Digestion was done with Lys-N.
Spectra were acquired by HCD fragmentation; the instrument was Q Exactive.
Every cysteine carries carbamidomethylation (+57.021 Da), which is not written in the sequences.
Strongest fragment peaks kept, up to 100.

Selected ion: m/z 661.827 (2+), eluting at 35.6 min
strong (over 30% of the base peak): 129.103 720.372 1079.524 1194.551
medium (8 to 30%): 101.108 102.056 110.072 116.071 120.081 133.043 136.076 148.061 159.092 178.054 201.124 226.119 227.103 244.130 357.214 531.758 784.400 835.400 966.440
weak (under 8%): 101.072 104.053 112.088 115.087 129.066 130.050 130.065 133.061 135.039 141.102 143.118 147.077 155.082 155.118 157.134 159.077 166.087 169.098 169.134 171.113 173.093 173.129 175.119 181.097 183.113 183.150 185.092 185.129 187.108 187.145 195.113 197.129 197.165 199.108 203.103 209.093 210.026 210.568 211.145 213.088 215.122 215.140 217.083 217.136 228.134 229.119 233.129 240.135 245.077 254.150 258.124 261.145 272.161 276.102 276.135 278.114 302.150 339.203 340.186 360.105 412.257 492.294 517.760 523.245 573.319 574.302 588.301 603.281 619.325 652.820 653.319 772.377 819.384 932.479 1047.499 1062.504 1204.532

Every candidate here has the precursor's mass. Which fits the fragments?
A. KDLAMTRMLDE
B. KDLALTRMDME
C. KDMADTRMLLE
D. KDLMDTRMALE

KDLMDTRMALE, choice D.

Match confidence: confident, 99%
Explained peaks: 720.37: y6+, 1194.55: y10+, 1079.52: y9+, 966.44: y8+, 835.40: y7+, 244.13: b2+, 226.12: b2-H2O+, 148.06: y1+, 227.10: b2-NH3+, 357.21: b3+, 101.11: a1+, 102.06: immonium E, 201.12: int. DL-CO, 531.76: b9++, 261.15: y2+, 104.05: immonium M, 339.20: b3-H2O+, 588.30: b10++, 130.05: y1-H2O+, 603.28: b5+, 340.19: b3-NH3+, 1062.50: b9+, 229.12: int. DL, 653.32: precursor-NH3++, 652.82: precursor-H2O++, 185.13: int. AL, 157.13: int. AL-CO, 619.33: y5+, 217.08: int. DT, 112.09: immonium R-NH3, 523.25: b9-NH3++